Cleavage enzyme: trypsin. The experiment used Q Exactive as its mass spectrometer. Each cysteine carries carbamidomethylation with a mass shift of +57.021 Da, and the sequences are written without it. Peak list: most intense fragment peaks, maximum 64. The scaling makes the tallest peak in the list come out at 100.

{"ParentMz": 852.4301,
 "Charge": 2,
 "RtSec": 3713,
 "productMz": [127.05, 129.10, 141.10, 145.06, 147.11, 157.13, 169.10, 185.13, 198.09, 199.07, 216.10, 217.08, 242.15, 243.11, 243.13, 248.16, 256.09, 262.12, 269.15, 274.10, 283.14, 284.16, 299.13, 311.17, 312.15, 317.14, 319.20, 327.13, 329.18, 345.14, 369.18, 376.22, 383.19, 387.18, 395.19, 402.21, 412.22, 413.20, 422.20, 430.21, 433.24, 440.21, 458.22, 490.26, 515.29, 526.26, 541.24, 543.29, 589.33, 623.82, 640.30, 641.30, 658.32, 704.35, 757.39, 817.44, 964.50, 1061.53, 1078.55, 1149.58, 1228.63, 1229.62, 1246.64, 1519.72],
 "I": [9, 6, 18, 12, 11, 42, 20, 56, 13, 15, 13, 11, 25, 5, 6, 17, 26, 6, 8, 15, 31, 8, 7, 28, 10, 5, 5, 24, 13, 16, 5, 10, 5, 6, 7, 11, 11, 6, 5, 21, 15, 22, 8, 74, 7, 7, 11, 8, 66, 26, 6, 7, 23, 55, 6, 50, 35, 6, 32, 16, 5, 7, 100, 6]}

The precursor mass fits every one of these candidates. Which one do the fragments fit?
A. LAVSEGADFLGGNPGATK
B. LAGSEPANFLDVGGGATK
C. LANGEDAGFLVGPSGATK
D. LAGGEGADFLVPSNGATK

B, i.e. LAGSEPANFLDVGGGATK. The b and y ion matches total 6 for A, 19 for B, 6 for C and 8 for D.

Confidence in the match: 99%
Fragment assignments: y_1 at 147.11; y_2 at 248.16; y_3 at 319.20; y_4 at 376.22; y_5 at 433.24; y_6 at 490.26; y_7 at 589.33; y_8 at 704.35; y_9 at 817.44; y_10 at 964.50; y_11 at 1078.55; y_12 at 1149.58; y_13 at 1246.64; y_13++ at 623.82; y_16 at 1519.72; b_2 at 185.13; b_3 at 242.15; b_4 at 329.18; b_5 at 458.22; y_1-H2O at 129.10; y_13-H2O at 1228.63; b_4-H2O at 311.17; b_5-H2O at 440.21; a_2 at 157.13; int GS-H2O at 127.05; int PA-CO at 141.10; int GS at 145.06; int PA at 169.10; int AGS-H2O at 198.09; int SE-H2O at 199.07; int AGS at 216.10; int SE at 217.08; int GGGA at 243.11; int GSE-H2O at 256.09; int NF at 262.12; int GSE at 274.10; int PAN at 283.14; int AGSE at 345.14; int PANFL at 543.29; int PANFLD at 658.32; y_13-H2O M+1 at 1229.62